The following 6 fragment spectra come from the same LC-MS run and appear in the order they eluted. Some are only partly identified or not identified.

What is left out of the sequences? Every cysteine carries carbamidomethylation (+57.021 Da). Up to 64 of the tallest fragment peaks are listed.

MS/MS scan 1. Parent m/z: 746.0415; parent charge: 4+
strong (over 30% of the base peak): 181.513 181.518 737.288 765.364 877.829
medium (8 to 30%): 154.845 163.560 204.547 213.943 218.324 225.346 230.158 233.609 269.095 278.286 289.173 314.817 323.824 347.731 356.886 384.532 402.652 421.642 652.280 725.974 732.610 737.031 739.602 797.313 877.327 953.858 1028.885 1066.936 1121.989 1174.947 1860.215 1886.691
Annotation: y13++ at 797.313; y14++ at 877.327; y17++ at 1028.885; y18+++ at 739.602; b6 at 652.280; b7 at 765.364; y14++ 13C at 877.829
Candidate sequences:
* RHEDGGICDSTCCNNTATEHAMCER: 0.60
* something else: 0.40

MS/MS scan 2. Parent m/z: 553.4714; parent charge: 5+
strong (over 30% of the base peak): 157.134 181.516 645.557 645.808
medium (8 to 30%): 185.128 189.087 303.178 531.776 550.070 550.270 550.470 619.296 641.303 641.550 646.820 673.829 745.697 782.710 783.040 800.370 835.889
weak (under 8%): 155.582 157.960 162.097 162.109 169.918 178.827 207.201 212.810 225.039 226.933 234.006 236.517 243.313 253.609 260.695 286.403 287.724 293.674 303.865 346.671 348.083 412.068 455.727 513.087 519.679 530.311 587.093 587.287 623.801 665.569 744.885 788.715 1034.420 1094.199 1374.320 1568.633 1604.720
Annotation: y3 at 303.178; y9++ at 531.776; y11++ at 646.820; y13++ at 800.370; y14++ at 835.889; y19+++ at 745.697; b2 at 185.128; y10-H2O++ at 587.287; a2 at 157.134; precursor-NH3^5 at 550.070; precursor-NH3^5 13C at 550.270; precursor-NH3^5 13C2 at 550.470
Candidate sequences:
* ALSEQGKLEHAFCTETRPYNQGAR: 0.90
Explained intensity: 24%
Protein's organism: Chlamydomonas reinhardtii

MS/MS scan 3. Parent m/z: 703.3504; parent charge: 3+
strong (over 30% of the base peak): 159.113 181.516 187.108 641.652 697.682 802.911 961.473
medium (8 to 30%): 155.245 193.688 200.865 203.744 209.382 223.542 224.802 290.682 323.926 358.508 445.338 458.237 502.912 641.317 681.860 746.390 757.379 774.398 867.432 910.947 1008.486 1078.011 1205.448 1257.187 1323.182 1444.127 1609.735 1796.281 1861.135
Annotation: y4 at 458.237; y7 at 757.379; y9 at 1008.486; y13++ at 681.860; y16++ at 774.398; y17++ at 802.911; y18++ at 867.432; y19++ at 910.947; y20++ at 961.473; y20+++ at 641.317; b2 at 187.108; a2 at 159.113; precursor-NH3+++ at 697.682; y20+++ 13C at 641.652
Candidate sequences:
* SVTSEGGGAGLALNHVEAPADR: 0.90
Explained intensity: 56%
Protein's organism: Chlamydomonas reinhardtii

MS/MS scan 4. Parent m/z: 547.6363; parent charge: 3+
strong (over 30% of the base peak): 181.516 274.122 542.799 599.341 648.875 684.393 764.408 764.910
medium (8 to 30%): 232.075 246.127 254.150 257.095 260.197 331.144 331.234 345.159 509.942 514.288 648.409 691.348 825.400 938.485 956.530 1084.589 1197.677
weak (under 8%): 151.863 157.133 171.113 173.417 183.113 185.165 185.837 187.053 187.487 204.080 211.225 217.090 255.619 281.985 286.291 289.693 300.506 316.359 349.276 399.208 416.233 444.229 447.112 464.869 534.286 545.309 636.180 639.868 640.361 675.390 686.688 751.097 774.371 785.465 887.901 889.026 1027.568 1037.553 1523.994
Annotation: y2 at 260.197; y3 at 331.234; y6 at 648.409; y7 at 785.465; y9 at 956.530; y10 at 1027.568; y10++ at 514.288; y11 at 1084.589; y11++ at 542.799; y12 at 1197.677; y12++ at 599.341; y13++ at 648.875; y14++ at 684.393; y15++ at 764.408; y15+++ at 509.942; b2 at 274.122; b3 at 345.159; b4 at 444.229; y11-NH3++ at 534.286; y13-NH3++ at 640.361; a2 at 246.127; a4 at 416.233; int AV at 171.113; int CA-CO at 204.080; int CA at 232.075; int CAV at 331.144; y15++ 13C at 764.910
Candidate sequences:
* LCAVLGAGNHGFLALK: 0.99
Explained intensity: 69%
Protein's organism: Chlamydomonas reinhardtii

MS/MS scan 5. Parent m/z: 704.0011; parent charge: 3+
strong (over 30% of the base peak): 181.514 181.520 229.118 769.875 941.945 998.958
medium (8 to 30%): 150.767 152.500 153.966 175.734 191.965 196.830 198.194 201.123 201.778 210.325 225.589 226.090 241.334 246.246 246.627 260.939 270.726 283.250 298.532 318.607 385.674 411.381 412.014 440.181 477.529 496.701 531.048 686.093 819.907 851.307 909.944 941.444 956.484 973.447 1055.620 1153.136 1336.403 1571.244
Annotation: y8 at 956.484; y14++ at 769.875; y17++ at 941.444; y18++ at 998.958; b2 at 229.118; a2 at 201.123; y17++ 13C at 941.945
Candidate sequences:
* IDDEVM[Oxidation]GLGHAFFDTASIR: 0.60
* something else: 0.40

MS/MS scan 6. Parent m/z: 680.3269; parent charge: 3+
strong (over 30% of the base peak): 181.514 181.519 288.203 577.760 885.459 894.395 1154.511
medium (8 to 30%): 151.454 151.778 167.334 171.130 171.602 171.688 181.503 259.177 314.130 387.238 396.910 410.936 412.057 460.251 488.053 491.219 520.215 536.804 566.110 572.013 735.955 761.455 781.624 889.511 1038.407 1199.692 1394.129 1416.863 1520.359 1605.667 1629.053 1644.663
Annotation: y2 at 288.203; y4 at 460.251; y8 at 894.395; y10 at 1154.511; y10++ at 577.760; b8 at 885.459
Candidate sequences:
* FGPIGWNIPYGFDDGDLR: 0.60
* something else: 0.40

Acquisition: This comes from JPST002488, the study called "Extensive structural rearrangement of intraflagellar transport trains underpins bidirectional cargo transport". The sample derives from Chlamydomonas reinhardtii. Deciliated cilia cross-linked in situ with 1 mM DSSO, acetone precipitated, reduced, alkylated, digested with trypsin/LysC, C18 desalted, fractionated by Superdex 30 size exclusion chromatography; Orbitrap Eclipse LC-MS with FAIMS at several compensation voltages. Recorded for this sample: strain: CC-4422 (dhc1b-3, mt+); genotype: dhc1b-3 temperature-sensitive dynein-2 heavy chain mutant; material: cilia; treatment: 34 °C for 10 hours, in situ DSSO cross-linking; medium: Tris-acetate-phosphate (TAP); extract: DSSO cross-linked peptides, size exclusion chromatography fraction; fraction: SEC C4. The protease used was trypsin. Instrument used: Orbitrap Eclipse.